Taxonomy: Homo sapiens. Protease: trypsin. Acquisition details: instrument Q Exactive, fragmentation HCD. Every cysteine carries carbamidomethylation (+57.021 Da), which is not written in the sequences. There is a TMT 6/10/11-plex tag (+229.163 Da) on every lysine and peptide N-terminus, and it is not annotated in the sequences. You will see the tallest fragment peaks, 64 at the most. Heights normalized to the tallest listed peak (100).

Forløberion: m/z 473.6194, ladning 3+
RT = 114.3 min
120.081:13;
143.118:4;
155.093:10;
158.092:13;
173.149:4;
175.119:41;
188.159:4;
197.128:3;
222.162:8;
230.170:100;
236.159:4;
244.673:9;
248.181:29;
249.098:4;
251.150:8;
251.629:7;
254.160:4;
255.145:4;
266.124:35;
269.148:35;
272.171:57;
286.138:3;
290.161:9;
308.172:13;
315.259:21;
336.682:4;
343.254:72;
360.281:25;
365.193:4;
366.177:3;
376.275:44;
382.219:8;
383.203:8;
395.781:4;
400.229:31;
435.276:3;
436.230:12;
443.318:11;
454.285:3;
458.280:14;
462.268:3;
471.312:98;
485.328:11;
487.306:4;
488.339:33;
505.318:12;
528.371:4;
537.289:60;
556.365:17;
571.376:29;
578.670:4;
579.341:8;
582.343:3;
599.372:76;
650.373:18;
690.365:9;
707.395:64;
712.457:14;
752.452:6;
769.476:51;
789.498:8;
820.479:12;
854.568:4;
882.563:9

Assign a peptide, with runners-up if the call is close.
LQQLGLHQPR, confident

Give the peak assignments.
[(175.119, "y1"), (272.171, "y2"), (400.229, "y3"), (537.289, "y4"), (269.148, "y4^2"), (650.373, "y5"), (707.395, "y6"), (820.479, "y7"), (343.254, "b1"), (471.312, "b2"), (599.372, "b3"), (712.457, "b4"), (769.476, "b5"), (882.563, "b6"), (158.092, "y1-NH3"), (254.160, "y2-H2O"), (255.145, "y2-NH3"), (382.219, "y3-H2O"), (383.203, "y3-NH3"), (690.365, "y6-NH3"), (454.285, "b2-NH3"), (582.343, "b3-NH3"), (752.452, "b5-NH3"), (315.259, "a1"), (443.318, "a2"), (571.376, "a3"), (854.568, "a6"), (251.150, "int. LH"), (266.124, "int. HQ"), (308.172, "int. GLH"), (436.230, "int. GLHQ"), (230.170, "tag ion")]

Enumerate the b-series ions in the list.
b1, b2, b3, b4, b5 and b6.

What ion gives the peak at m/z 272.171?
m/z 272.171 corresponds to y2, i.e. the last 2 residues (PR), charge 1+.